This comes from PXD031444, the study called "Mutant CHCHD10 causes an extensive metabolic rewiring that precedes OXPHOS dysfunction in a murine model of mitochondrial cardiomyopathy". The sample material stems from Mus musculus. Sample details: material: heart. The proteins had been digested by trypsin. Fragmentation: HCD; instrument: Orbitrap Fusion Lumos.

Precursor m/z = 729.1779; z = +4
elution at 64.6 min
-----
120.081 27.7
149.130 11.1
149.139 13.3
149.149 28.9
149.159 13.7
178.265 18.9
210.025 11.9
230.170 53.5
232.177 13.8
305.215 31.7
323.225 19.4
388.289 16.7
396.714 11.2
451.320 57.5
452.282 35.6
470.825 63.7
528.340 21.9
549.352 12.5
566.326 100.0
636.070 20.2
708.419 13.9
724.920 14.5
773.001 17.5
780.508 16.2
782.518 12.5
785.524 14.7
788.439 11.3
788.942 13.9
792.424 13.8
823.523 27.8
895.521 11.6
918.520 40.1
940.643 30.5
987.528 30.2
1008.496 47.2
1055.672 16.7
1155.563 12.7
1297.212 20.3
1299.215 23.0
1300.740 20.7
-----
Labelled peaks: {"immonium F": 120.081, "cleaved tag": 305.215, "y1": 451.320, "b1": 452.282, "y3++": 470.825, "y4++": 528.340, "y7+++": 549.352, "b2": 566.326, "y9+++": 636.070, "precursor-NH3++++": 724.920, "y6++": 773.001, "b4": 792.424, "y7++": 823.523, "y3": 940.643, "b12++": 987.528, "b6": 1008.496, "y4": 1055.672, "b7": 1155.563}
Peptide call: (tmtpro)-FNPETDFLTGK(tmtpro)DGK(tmtpro)K(tmtpro)
How sure: firm
PTMs: a TMTpro tag on the N-terminus, a TMTpro tag on K11, a TMTpro tag on K14 and a TMTpro tag on K15
Chemical formula: C108[13C]28H217N23[15N]8O37
Error: +2.4 ppm
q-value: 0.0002
Protein's organism: Mus musculus
Measured neutral mass: 2912.682 Da